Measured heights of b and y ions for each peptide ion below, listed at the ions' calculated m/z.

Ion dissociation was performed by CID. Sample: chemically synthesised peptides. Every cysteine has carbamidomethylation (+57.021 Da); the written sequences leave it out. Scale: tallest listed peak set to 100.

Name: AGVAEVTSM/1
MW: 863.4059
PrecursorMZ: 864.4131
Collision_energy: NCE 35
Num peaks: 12
237.090 1 y(2)
299.171 7 b(4)
338.138 5 y(3)
428.214 33 b(5)
437.206 9 y(4)
527.282 100 b(6)
566.249 14 y(5)
628.330 92 b(7)
637.286 11 y(6)
715.362 94 b(8)
736.355 3 y(7)
793.376 1 y(8)

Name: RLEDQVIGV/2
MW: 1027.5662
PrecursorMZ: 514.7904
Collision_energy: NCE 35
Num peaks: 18
175.108 31 y(2)
257.635 1 b(4)^2
270.192 2 b(2)
288.192 24 y(3)
321.664 1 b(5)^2
371.198 12 b(6)^2
387.260 3 y(4)
399.235 5 b(3)
427.740 73 b(7)^2
456.251 58 b(8)^2
515.319 1 y(5)
630.346 1 y(6)
642.321 7 b(5)
741.389 76 b(6)
759.388 1 y(7)
854.473 100 b(7)
872.472 1 y(8)
911.495 16 b(8)

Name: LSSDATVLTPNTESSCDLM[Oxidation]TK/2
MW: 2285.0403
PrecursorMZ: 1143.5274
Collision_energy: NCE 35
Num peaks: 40
395.196 1 y(3)
403.182 1 b(4)
474.219 1 b(5)
508.280 1 y(4)
575.267 2 b(6)
594.250 1 y(10)^2
623.307 1 y(5)
651.271 1 y(11)^2
674.336 6 b(7)
699.797 1 y(12)^2
750.321 1 y(13)^2
783.338 2 y(6)
787.420 5 b(8)
856.398 1 y(15)^2
870.370 18 y(7)
888.467 7 b(9)
906.921 1 y(16)^2
942.440 2 y(17)^2
957.402 8 y(8)
985.520 1 b(10)
999.953 1 y(18)^2
1043.469 1 y(19)^2
1086.444 2 y(9)
1099.563 2 b(11)
1187.492 2 y(10)
1200.611 1 b(12)
1301.535 2 y(11)
1329.653 2 b(13)
1398.588 100 y(12)
1416.685 1 b(14)
1499.635 60 y(13)
1503.717 1 b(15)
1612.719 35 y(14)
1663.748 1 b(16)
1711.788 6 y(15)
1778.775 1 b(17)
1812.835 2 y(16)
1883.873 1 y(17)
1891.859 1 b(18)
1998.899 1 y(18)

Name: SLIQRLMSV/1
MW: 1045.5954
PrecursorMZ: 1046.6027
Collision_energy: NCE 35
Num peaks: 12
314.207 5 b(3)
336.159 9 y(3)
442.266 10 b(4)
449.243 7 y(4)
598.367 100 b(5)
605.344 14 y(5)
711.451 29 b(6)
733.403 28 y(6)
842.492 34 b(7)
846.487 11 y(7)
929.524 92 b(8)
959.571 8 y(8)

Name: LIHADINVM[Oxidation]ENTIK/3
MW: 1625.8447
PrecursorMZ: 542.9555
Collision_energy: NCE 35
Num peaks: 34
181.126 1 y(3)^2
218.139 1 b(4)^2
227.175 3 b(2)
260.197 5 y(2)
275.653 1 b(5)^2
302.669 1 y(5)^2
332.195 2 b(6)^2
361.245 6 y(3)
364.234 4 b(3)
376.186 25 y(6)^2
389.216 18 b(7)^2
425.721 67 y(7)^2
435.271 1 b(4)
438.751 69 b(8)^2
475.287 18 y(4)
482.742 12 y(8)^2
512.268 33 b(9)^2
550.298 5 b(5)
576.790 9 b(10)^2
604.330 55 y(5)
632.316 5 y(11)^2
633.811 4 b(11)^2
663.382 16 b(6)
684.335 14 b(12)^2
700.846 10 y(12)^2
740.877 18 b(13)^2
751.365 100 y(6)
757.388 4 y(13)^2
777.425 68 b(7)
850.434 19 y(7)
876.494 16 b(8)
964.477 1 y(8)
1023.529 1 b(9)
1367.662 1 b(12)

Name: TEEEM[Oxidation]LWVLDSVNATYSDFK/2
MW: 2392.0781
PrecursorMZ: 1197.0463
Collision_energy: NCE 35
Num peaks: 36
360.140 1 b(3)
409.208 3 y(3)
489.183 2 b(4)
496.240 10 y(4)
566.269 1 y(10)^2
636.218 3 b(5)
659.304 14 y(5)
680.325 1 y(12)^2
749.302 8 b(6)
760.351 22 y(6)
831.388 14 y(7)
879.441 1 y(15)^2
935.382 16 b(7)
945.431 48 y(8)
952.959 3 y(16)^2
1017.480 9 y(17)^2
1034.450 31 b(8)
1044.500 14 y(9)
1082.001 4 y(18)^2
1131.532 41 y(10)
1146.522 2 y(19)^2
1147.534 22 b(9)
1246.559 65 y(11)
1262.561 12 b(10)
1349.593 5 b(11)
1359.643 100 y(12)
1448.661 4 b(12)
1458.711 52 y(13)
1562.704 4 b(13)
1633.741 9 b(14)
1644.790 25 y(14)
1734.789 5 b(15)
1757.875 5 y(15)
1897.852 2 b(16)
1904.910 2 y(16)
1984.884 1 b(17)

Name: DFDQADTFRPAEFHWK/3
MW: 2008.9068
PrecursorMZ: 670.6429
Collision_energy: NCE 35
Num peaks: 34
263.103 8 b(2)
309.163 1 y(4)^2
333.192 1 y(2)
373.685 1 y(5)^2
378.130 4 b(3)
409.203 1 y(6)^2
457.730 4 y(7)^2
470.251 1 y(3)
506.188 3 b(4)
535.780 6 y(8)^2
548.738 6 b(9)^2
577.225 5 b(5)
597.265 1 b(10)^2
609.314 4 y(9)^2
617.319 2 y(4)
632.783 5 b(11)^2
659.838 10 y(10)^2
692.252 2 b(6)
697.305 1 b(12)^2
717.352 24 y(11)^2
746.362 1 y(5)
752.870 43 y(12)^2
770.839 1 b(13)^2
793.300 1 b(7)
816.900 26 y(13)^2
817.399 26 y(6)
874.413 100 y(14)^2
914.452 8 y(7)
932.408 1 b(15)^2
940.368 1 b(8)
947.947 1 y(15)^2
1070.553 1 y(8)
1096.469 2 b(9)
1193.522 1 b(10)

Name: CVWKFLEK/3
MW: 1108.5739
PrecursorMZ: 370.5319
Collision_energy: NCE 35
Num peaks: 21
138.581 1 y(2)^2
147.113 6 y(1)
195.123 2 y(3)^2
260.106 16 b(2)
268.658 21 y(4)^2
276.155 7 y(2)
287.644 7 b(4)^2
332.705 10 y(5)^2
361.178 23 b(5)^2
389.239 20 y(3)
417.720 16 b(6)^2
425.745 100 y(6)^2
446.186 8 b(3)
475.279 10 y(7)^2
482.241 6 b(7)^2
536.308 19 y(4)
574.281 4 b(4)
664.403 2 y(5)
721.349 2 b(5)
834.433 1 b(6)
850.482 1 y(6)

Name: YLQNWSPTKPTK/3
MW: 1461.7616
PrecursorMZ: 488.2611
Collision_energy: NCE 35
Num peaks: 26
147.113 1 y(1)
173.110 1 y(3)^2
237.158 1 y(4)^2
277.155 16 b(2)
287.682 1 y(5)^2
336.208 4 y(6)^2
345.213 1 y(3)
379.724 6 y(7)^2
405.213 3 b(3)
472.764 3 y(8)^2
473.308 4 y(4)
519.256 2 b(4)
529.785 19 y(9)^2
574.356 1 y(5)
593.814 100 y(10)^2
608.311 1 b(10)^2
650.356 15 y(11)^2
658.835 1 b(11)^2
671.409 8 y(6)
705.336 1 b(5)
758.441 2 y(7)
792.367 1 b(6)
944.520 1 y(8)
990.468 1 b(8)
1058.563 1 y(9)
1118.563 1 b(9)

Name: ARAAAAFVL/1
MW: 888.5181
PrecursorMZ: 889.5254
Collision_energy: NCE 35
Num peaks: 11
299.183 4 b(3)
370.220 7 b(4)
378.239 2 y(3)
441.257 14 b(5)
449.276 1 y(4)
512.294 17 b(6)
520.313 1 y(5)
659.362 64 b(7)
662.387 2 y(7)
758.431 100 b(8)
818.488 5 y(8)

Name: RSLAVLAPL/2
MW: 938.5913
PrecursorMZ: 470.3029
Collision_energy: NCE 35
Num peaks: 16
229.155 76 y(2)
244.140 1 b(2)
300.192 11 y(3)
356.229 8 b(7)^2
357.224 10 b(3)
404.756 36 b(8)^2
413.276 19 y(4)
428.262 3 b(4)
512.344 1 y(5)
527.330 7 b(5)
583.381 4 y(6)
640.414 16 b(6)
696.465 3 y(7)
711.451 100 b(7)
783.497 1 y(8)
808.504 13 b(8)

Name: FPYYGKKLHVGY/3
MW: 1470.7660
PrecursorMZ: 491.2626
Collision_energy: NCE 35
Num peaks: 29
182.081 8 y(1)
238.119 1 y(4)^2
239.103 6 y(2)
245.128 6 b(2)
338.171 4 y(3)
358.708 3 y(6)^2
378.689 1 b(6)^2
408.192 1 b(3)
422.756 1 y(7)^2
442.737 100 b(7)^2
451.266 3 y(8)^2
475.230 2 y(4)
499.279 1 b(8)^2
532.798 12 y(9)^2
567.808 10 b(9)^2
571.255 1 b(4)
588.314 3 y(5)
617.343 11 b(10)^2
628.277 1 b(5)
645.853 10 b(11)^2
716.409 3 y(6)
756.372 6 b(6)
844.504 1 y(7)
884.466 1 b(7)
901.525 2 y(8)
997.551 1 b(8)
1064.589 1 y(9)
1134.609 1 b(9)
1227.652 1 y(10)